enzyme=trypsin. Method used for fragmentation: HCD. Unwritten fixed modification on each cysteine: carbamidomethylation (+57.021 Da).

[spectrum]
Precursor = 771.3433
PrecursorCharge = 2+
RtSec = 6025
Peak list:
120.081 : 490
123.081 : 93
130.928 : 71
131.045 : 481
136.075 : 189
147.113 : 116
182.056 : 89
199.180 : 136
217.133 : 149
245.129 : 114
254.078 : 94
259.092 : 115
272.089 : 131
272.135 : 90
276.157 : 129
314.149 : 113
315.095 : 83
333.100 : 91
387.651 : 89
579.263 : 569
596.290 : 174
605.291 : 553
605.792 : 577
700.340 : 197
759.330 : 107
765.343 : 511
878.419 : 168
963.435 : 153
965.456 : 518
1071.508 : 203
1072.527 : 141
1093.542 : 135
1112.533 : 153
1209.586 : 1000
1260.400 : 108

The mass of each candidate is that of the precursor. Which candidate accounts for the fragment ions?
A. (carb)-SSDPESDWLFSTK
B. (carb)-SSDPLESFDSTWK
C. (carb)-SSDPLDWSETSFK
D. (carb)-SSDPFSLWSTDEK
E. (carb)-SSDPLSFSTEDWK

Choice D, (carb)-SSDPFSLWSTDEK. Matched b and y ion counts: 6 for A, 7 for B, 6 for C, 12 for D and 7 for E.

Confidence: 99%
Assigned peaks: 120.081: imm. F | 131.045: b1 | 147.113: y1 | 217.133: internal PF-CO | 245.129: internal PF | 276.157: y2 | 315.095: b3-H2O | 333.100: b3 | 579.263: y5 | 596.290: y10-H2O++ | 605.291: y10++ | 605.792: y10++ isotope | 759.330: b7-H2O | 765.343: y6 | 878.419: y7 | 963.435: b8 | 965.456: y8 | 1112.533: y9 | 1209.586: y10